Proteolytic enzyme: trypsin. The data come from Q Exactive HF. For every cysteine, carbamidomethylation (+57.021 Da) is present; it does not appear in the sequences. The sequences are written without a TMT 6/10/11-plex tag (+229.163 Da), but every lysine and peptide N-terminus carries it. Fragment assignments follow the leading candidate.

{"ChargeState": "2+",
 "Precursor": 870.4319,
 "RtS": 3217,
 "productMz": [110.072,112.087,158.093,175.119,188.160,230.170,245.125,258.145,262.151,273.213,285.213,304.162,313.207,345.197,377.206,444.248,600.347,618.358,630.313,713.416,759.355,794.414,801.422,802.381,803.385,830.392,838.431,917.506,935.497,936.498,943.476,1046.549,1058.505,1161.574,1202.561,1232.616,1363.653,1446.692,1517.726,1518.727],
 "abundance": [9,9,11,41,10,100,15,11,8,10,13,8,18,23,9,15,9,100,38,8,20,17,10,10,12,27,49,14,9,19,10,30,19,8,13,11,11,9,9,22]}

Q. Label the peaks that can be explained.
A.
  112.087 imm. R-NH3
  158.093 y1-NH3
  175.119 y1
  230.170 cleaved tag
  245.125 y2-NH3
  258.145 SGL internal
  262.151 y2
  377.206 b1
  444.248 b2-CH4SO
  600.347 y6-H2O
  618.358 y6
  630.313 b4-CH4SO
  759.355 b5-CH4SO
  830.392 b6-CH4SO
  838.431 parent-CH4SO^2
  917.506 y9
  943.476 b7-CH4SO
  1046.549 y10
  1058.505 b8-CH4SO
  1161.574 y11
  1202.561 b10-CH4SO
  1232.616 y12
  1363.653 y13

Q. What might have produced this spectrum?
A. M(ox)MADEALDSGLVSR [99%]

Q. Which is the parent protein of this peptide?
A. Delta(3,5)-Delta(2,4)-dienoyl-CoA isomerase, mitochondrial (Ech1, O35459), residues 231 to 244.

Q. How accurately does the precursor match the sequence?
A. Expected m/z 870.4289; deviation +3.4 ppm.

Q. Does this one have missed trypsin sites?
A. No site was missed.

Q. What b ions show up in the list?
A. b1.